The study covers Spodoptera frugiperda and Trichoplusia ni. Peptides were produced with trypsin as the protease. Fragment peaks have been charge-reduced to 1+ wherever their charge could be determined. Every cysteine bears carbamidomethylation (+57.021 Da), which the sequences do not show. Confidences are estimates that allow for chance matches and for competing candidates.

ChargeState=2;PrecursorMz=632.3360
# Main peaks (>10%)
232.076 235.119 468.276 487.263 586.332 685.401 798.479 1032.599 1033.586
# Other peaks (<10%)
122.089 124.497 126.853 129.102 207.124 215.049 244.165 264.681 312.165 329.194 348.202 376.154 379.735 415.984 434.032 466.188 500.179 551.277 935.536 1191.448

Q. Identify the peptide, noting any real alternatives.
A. ACPHIVVGTPGR
Conf.: high
Also possible: none close

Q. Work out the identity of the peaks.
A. 329.19 is y3, 487.26 is y5, 586.33 is y6, 685.40 is y7, 798.48 is y8, 935.54 is y9, 468.28 is y9^2, 1032.60 is y10, 232.08 is b2, 466.19 is b4, 312.17 is y3-NH3, 207.12 is PH-CO internal, 235.12 is PH internal, 348.20 is PHI internal

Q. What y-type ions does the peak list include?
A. y3, y5, y6, y7, y8, y9 and y10.

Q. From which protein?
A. RNA helicase (LOC118274820, A0A2H1VKS8, Spodoptera frugiperda), residues 162 to 173.